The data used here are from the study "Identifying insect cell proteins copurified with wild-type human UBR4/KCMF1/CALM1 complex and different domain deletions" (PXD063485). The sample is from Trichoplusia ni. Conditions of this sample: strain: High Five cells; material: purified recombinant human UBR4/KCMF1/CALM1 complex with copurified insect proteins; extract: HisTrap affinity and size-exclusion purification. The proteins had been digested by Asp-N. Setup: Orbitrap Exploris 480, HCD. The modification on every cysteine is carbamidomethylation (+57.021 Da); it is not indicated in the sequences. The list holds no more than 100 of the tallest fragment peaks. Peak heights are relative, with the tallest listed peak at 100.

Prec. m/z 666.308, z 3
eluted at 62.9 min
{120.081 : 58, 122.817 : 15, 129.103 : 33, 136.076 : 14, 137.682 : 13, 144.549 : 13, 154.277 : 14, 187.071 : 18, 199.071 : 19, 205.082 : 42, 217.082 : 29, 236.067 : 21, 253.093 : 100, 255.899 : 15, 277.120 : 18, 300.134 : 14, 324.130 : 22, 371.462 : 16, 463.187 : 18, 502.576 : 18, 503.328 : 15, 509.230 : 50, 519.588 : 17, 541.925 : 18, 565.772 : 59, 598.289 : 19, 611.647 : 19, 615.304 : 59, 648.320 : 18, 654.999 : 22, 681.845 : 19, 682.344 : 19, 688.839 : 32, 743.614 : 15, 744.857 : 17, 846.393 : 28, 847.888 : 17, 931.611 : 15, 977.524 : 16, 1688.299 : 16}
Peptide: DHAEAEARHLVFEADTDA [90%]
Monoisotopic mass: 1995.8922 Da
Intensity explained: 53%
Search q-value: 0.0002
Protein: Reticulocalbin-3 (LOC113508566, A0A7E5X2Q6)
Species: Trichoplusia ni
Precursor neutral mass: 1995.902 Da
Order not shown by the fragments: D1-H2, E4-H9, E13-D15, D17-A18
Annotation:
b2 253.093
b10++ 565.772
b11++ 615.304
imm F 120.081
b9++ 509.230
y2 205.082
b12++ 688.839
int(DT) 217.082
b15++ 846.393
b3 324.130
int(DT-H2O) 199.071
y2-H2O 187.071
int(FE) 277.120